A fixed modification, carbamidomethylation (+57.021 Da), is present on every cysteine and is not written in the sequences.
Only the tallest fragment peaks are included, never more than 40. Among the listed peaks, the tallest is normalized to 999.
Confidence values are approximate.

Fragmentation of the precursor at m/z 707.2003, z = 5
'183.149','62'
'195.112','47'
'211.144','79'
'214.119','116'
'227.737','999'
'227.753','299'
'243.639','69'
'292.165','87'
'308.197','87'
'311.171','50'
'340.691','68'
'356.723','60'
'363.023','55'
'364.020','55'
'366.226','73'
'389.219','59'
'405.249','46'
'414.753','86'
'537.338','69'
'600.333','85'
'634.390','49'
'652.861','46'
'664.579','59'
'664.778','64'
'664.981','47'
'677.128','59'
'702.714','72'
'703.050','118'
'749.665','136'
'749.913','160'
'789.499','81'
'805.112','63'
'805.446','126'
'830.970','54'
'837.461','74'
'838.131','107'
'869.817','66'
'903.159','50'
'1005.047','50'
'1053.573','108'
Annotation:
| m/z | ion |
|---|---|
| 214.119 | b2 |
| 311.171 | b3 |
| 537.338 | b5 |
| 600.333 | y5 |
| 634.390 | b6 |
| 664.579 | y31⁵⁺ |
| 664.778 | y31⁵⁺ iso1 |
| 664.981 | y31⁵⁺ iso2 |
| 702.714 | y19³⁺ |
| 703.050 | y19³⁺ iso1 |
| 805.112 | y22³⁺ |
| 805.446 | y22³⁺ iso1 |
| 837.461 | y23³⁺ |
| 869.817 | y24³⁺ |
| 1005.047 | y18²⁺ |
| 1053.573 | y9 |
Sequence: VNPIIPPPPPPPPLPPPQHITGPKPLQDPEVQK, highly likely, 90%
Modified residues: none
Chemical formula: C167H263N41O43
Precursor error: -0.1 ppm
Precursor neutral mass: 3530.965 Da

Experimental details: The digestion used trypsin. The peptide ions were fragmented by HCD.